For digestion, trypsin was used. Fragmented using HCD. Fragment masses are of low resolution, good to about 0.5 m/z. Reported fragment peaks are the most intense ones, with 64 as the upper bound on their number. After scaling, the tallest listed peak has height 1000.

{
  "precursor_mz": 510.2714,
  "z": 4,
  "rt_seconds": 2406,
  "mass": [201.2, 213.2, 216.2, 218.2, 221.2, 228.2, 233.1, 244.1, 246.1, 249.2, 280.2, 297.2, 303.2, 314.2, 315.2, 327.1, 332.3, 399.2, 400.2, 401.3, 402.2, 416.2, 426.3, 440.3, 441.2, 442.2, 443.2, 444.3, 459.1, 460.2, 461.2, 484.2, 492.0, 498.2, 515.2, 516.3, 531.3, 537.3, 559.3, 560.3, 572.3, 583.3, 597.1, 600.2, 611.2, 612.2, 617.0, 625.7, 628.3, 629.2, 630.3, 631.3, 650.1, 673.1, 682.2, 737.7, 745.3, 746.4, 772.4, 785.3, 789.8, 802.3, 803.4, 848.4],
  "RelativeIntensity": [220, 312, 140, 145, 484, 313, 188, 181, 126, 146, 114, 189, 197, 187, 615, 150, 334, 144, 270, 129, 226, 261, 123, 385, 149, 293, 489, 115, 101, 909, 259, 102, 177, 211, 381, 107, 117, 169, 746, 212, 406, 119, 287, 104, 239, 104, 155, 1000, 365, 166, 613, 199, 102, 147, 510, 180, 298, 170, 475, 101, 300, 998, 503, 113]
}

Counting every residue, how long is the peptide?
A total of 18 residues.

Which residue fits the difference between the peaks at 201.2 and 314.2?
The match is leucine or isoleucine (L/I): gap 113.0, residue mass 113.1.

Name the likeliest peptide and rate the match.
SLLFSQLGGAFNHEHPKR
Match confidence: 0.99

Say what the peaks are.
625.7 [y11(2+)], 682.2 [y12(2+)], 443.2 [b9-H2O(2+) or b4-H2O], 789.8 [y14(2+)], 597.1 [y10(2+)], 400.2 [y3], 201.2 [b2], 303.2 [y2], 314.2 [b3], 537.3 [y4]

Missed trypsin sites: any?
Missed after K17; count 1.

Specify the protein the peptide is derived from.
UDP-N-acetylmuramoyl-L-alanyl-D-glutamate--2,6-diaminopimelate ligase (murE, Q03523), residues 219 to 236.

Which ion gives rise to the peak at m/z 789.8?
m/z 789.8 = y14(2+); the last 14 residues (SQLGGAFNHEHPKR), charge 2+.